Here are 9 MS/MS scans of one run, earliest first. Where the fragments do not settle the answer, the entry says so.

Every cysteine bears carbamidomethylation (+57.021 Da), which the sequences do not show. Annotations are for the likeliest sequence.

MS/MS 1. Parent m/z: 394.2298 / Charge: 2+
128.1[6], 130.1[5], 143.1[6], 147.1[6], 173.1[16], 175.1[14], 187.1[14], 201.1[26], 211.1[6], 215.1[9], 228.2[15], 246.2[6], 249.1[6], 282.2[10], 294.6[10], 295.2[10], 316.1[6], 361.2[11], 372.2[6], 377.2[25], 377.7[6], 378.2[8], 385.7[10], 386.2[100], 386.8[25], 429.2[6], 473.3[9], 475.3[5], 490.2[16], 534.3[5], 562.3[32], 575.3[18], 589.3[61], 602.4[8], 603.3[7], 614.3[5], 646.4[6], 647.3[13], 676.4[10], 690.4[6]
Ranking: none found

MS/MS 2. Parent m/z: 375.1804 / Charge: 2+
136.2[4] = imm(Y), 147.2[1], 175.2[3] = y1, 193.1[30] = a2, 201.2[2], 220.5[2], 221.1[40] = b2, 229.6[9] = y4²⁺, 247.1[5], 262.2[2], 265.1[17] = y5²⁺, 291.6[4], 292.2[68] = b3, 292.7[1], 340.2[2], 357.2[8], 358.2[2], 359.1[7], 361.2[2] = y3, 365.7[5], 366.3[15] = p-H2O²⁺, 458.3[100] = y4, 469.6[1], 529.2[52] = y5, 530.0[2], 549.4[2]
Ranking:
1. GYAPGER | medium

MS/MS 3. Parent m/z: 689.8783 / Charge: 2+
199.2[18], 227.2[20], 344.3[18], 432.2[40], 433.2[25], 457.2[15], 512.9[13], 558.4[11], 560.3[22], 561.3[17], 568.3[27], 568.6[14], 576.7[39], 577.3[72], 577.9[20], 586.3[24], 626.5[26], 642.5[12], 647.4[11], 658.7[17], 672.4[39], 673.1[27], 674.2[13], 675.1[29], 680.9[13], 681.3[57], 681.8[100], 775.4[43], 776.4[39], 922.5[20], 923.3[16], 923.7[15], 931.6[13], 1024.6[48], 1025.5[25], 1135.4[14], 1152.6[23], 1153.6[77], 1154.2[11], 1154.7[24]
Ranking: unassigned

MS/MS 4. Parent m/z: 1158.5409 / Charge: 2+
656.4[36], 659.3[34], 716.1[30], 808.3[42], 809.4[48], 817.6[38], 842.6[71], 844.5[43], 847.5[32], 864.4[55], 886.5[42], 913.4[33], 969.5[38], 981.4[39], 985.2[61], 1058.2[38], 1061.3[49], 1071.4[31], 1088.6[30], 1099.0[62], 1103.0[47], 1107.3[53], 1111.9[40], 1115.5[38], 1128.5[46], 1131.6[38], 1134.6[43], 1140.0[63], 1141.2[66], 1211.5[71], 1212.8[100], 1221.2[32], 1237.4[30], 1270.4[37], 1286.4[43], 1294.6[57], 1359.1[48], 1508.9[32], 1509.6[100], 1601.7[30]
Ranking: unknown

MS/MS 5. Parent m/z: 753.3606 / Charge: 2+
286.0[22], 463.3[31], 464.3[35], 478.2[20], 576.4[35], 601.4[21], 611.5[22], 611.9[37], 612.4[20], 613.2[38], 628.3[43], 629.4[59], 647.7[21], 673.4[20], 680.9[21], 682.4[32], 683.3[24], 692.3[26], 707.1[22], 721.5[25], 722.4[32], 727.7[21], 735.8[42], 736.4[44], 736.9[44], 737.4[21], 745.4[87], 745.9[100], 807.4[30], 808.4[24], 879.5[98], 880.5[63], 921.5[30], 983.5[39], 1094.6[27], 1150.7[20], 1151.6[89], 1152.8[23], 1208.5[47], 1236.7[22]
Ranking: no reliable match

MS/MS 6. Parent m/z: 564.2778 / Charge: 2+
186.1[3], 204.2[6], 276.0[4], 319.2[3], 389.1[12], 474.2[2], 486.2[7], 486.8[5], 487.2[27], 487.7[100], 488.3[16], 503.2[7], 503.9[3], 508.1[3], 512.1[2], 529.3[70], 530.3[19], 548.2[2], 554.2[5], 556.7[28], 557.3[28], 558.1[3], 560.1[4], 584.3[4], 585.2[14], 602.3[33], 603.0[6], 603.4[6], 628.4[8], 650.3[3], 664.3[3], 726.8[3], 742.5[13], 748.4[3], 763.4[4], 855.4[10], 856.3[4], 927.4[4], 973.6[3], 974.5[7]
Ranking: none found

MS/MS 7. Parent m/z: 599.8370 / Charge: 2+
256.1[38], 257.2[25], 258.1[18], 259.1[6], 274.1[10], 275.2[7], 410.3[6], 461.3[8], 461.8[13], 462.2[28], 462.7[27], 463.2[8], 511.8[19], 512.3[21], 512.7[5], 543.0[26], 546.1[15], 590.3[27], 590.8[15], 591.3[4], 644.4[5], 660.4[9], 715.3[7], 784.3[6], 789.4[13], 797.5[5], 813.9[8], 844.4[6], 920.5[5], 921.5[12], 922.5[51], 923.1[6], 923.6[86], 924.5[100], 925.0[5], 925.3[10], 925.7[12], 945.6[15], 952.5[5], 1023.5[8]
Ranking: none found

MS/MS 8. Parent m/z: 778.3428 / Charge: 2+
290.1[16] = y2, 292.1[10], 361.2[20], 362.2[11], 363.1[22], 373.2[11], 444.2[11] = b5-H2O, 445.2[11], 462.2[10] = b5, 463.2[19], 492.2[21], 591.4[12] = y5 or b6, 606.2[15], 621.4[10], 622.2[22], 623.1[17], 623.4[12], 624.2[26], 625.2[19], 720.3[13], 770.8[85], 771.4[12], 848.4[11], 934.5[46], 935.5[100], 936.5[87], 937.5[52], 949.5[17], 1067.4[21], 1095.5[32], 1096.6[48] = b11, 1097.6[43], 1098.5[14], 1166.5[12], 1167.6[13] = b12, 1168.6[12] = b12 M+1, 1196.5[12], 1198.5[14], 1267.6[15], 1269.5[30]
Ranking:
1. SSSLSESTDAMAVDR | low

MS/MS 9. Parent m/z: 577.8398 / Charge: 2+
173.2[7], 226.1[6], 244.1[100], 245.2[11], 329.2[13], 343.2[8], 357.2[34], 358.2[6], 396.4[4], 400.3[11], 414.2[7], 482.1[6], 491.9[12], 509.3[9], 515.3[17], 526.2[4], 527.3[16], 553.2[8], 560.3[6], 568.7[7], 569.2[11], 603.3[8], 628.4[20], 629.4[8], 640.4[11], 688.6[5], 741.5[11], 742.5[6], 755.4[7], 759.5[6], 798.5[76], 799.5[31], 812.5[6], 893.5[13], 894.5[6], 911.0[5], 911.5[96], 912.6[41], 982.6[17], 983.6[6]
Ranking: not identified

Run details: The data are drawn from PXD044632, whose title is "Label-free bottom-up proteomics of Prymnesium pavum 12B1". The sample was obtained from Prymnesium parvum. The sample: strain: 12B1; material: lyophilized cell pellet; extract: tryptic peptides (urea/SDS lysate). The digest was prepared with trypsin. The peptide ions were fragmented by CID; the mass spectrometer was Orbitrap Fusion. The fragment scans are low resolution (about ±0.5 m/z).